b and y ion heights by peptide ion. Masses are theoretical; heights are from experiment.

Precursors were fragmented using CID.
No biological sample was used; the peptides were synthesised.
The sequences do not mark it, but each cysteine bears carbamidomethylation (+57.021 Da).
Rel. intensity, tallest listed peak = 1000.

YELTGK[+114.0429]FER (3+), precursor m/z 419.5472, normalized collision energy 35
482.76 = 1000 "y(7)^2+"
293.11 = 330 "b(2)"
451.23 = 320 "y(3)"
375.70 = 250 "y(5)^2+"
426.22 = 150 "y(6)^2+"
304.16 = 80 "y(2)"
347.19 = 70 "y(4)^2+"
403.71 = 70 "b(6)^2+"
547.29 = 70 "y(8)^2+"
507.24 = 60 "b(4)"
175.12 = 50 "y(1)"
406.20 = 50 "b(3)"
750.39 = 50 "y(5)"
226.12 = 20 "y(3)^2+"
564.27 = 20 "b(5)"
693.37 = 20 "y(4)"
851.44 = 10 "y(6)"

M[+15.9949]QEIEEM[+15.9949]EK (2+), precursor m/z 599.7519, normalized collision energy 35
794.36 = 1000 "y(6)"
923.40 = 850 "y(7)"
681.28 = 820 "y(5)"
405.14 = 420 "b(3)"
276.16 = 360 "y(2)"
552.23 = 360 "y(4)"
518.23 = 330 "b(4)"
423.19 = 140 "y(3)"
647.27 = 140 "b(5)"
776.31 = 80 "b(6)"
1052.39 = 80 "b(8)"
341.14 = 70 "y(5)^2+"
1051.46 = 40 "y(8)"
397.68 = 10 "y(6)^2+"

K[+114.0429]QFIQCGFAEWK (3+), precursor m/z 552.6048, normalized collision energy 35
533.27 = 1000 "y(4)"
737.36 = 910 "y(6)"
460.23 = 880 "b(6)^2+"
897.39 = 810 "y(7)"
513.23 = 720 "y(8)^2+"
380.21 = 620 "b(5)^2+"
449.20 = 570 "y(7)^2+"
631.36 = 520 "b(4)"
680.34 = 430 "y(5)"
488.74 = 410 "b(7)^2+"
755.35 = 350 "b(11)^2+"
371.20 = 330 "b(2)"
759.41 = 320 "b(5)"
333.19 = 310 "y(2)"
597.79 = 310 "b(9)^2+"
643.31 = 300 "y(10)^2+"
518.27 = 280 "b(3)"
707.33 = 270 "y(11)^2+"
662.31 = 260 "b(10)^2+"
462.23 = 220 "y(3)"
316.18 = 160 "b(4)^2+"
340.67 = 130 "y(5)^2+"
562.27 = 120 "b(8)^2+"
569.77 = 70 "y(9)^2+"
976.47 = 70 "b(7)"
267.14 = 60 "y(4)^2+"
919.45 = 50 "b(6)"
1025.45 = 50 "y(8)"
369.18 = 40 "y(6)^2+"
259.64 = 30 "b(3)^2+"
231.62 = 10 "y(3)^2+"

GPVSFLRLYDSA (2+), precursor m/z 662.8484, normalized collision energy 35
634.34 = 1000 "y(11)^2+"
1033.58 = 928 "b(9)"
618.32 = 868 "b(11)^2+"
574.81 = 554 "b(10)^2+"
870.52 = 458 "b(8)"
1071.55 = 446 "y(9)"
837.45 = 410 "y(7)"
724.36 = 385 "y(6)"
568.26 = 361 "y(5)"
1148.61 = 361 "b(10)"
757.44 = 277 "b(7)"
517.30 = 265 "b(9)^2+"
488.25 = 229 "b(5)"
601.33 = 217 "b(6)"
984.51 = 217 "y(8)"
292.11 = 120 "y(3)"
455.18 = 108 "y(4)"
585.81 = 108 "y(10)^2+"
254.15 = 96 "b(3)"
536.28 = 96 "y(9)^2+"
341.18 = 72 "b(4)"
419.23 = 72 "y(7)^2+"
1170.62 = 72 "y(10)"
435.76 = 60 "b(8)^2+"
379.22 = 12 "b(7)^2+"

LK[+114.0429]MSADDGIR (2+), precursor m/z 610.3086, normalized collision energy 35
864.39 = 1000 "y(8)"
733.35 = 360 "y(7)"
553.77 = 240 "y(9)^2+"
487.27 = 200 "b(3)"
356.23 = 190 "b(2)"
345.22 = 140 "y(3)"
460.25 = 130 "y(4)"
646.32 = 100 "y(6)"
875.39 = 80 "b(7)"
575.28 = 70 "y(5)"
760.37 = 70 "b(6)"
574.30 = 40 "b(4)"
645.34 = 30 "b(5)"
1045.50 = 30 "b(9)"